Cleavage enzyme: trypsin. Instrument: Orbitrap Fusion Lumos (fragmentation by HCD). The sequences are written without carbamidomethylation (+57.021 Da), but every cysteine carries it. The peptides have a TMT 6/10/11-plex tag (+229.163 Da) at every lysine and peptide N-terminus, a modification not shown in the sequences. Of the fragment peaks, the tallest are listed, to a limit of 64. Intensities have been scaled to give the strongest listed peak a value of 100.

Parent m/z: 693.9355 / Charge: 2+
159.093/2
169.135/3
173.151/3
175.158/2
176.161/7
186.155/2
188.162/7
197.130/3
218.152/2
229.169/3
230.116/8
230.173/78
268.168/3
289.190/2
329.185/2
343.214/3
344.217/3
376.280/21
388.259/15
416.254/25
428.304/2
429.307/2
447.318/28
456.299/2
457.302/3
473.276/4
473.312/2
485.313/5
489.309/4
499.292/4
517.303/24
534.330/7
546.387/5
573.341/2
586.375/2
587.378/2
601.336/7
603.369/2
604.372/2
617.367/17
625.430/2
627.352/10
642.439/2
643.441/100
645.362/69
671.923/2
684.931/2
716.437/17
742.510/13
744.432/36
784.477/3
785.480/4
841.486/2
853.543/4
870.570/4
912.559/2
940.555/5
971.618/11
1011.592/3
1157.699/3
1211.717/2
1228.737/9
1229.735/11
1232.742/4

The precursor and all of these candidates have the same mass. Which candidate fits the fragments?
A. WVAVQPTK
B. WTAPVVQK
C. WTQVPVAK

Answer C: WTQVPVAK.

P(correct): 99%
Fragment matches:
159.093	Imm-W
169.135	internal VP-CO
197.130	internal VP
230.116	internal TQ
230.173	cleaved tag
268.168	internal PVA
329.185	internal TQV
376.280	y1
388.259	a1
416.254	b1
429.307	y2-H2O
447.318	y2
489.309	a2
499.292	b2-H2O
517.303	b2
546.387	y3
617.367	a3
625.430	y4-H2O
627.352	b3-H2O
643.441	y4
645.362	b3
684.931	p-H2O^2+
716.437	a4
742.510	y5
744.432	b4
841.486	b5
853.543	y6-NH3
870.570	y6
912.559	a6
940.555	b6
971.618	y7
1011.592	b7